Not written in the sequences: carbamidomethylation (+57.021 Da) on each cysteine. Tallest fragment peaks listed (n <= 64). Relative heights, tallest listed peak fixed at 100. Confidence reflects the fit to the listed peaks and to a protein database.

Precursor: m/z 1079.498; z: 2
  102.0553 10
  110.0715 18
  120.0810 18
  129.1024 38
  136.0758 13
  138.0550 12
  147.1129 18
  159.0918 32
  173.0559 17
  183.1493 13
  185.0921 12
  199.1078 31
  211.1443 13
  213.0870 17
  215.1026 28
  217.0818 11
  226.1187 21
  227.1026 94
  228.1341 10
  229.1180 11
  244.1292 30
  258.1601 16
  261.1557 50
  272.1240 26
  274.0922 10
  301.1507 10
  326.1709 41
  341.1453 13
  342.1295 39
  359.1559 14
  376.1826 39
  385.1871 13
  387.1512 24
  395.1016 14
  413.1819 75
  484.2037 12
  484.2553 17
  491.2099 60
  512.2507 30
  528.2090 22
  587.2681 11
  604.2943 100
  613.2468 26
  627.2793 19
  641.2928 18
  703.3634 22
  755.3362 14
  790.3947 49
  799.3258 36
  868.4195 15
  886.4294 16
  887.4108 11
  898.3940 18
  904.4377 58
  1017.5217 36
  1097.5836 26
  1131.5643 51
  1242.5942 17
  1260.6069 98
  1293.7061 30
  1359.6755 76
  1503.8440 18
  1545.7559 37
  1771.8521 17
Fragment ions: immonium E = 102.06, y(1)-H2O = 129.10, y(1) = 147.11, immonium W = 159.09, b(2) = 173.06, DP-CO internal = 185.09, PE-CO internal = 199.11, DP internal = 213.09, DV internal = 215.10, PE internal = 227.10, NL internal = 228.13, VE internal = 229.12, a(3) = 244.13, y(2) = 261.16, b(3) = 272.12, NSV internal = 301.15, DPE internal = 342.13, y(3)-NH3 = 359.16, y(3) = 376.18, b(4) = 387.15, PEW internal = 413.18, b(5) = 484.20, y(4) = 491.21, PEWV internal = 512.25, DPEW internal = 528.21, y(5)-NH3 = 587.27, y(5) = 604.29, b(6) = 613.25, PEWVE internal = 641.29, y(6) = 703.36, PEWVEN internal = 755.34, y(7) = 790.39, b(7) = 799.33, y(15) 2+ = 886.43, y(8)-NH3 = 887.41, b(8) = 898.39, y(8) = 904.44, y(9) = 1017.52, y(10) = 1131.56, y(11)-H2O = 1242.59, y(11) = 1260.61, y(12) = 1359.68, y(13) = 1545.76, y(15) = 1771.85
Peptide candidates: {"GDVDPEWVENLNSVLDDNK": "confident, 99%"}
Chemical formula: C92H140N24O36; Matched intensity: 81%; Bonds covered: 17 of 18; Protein: Cytoplasmic dynein 1 heavy chain 1 (DYNC1H1, Q14204); Taxon: Homo sapiens

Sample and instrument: Species: Homo sapiens. Sample conditions: material: T lymphocyte nuclei; silac mix: resting vs IL-2 stimulated 5 min. The method of fragmentation was HCD.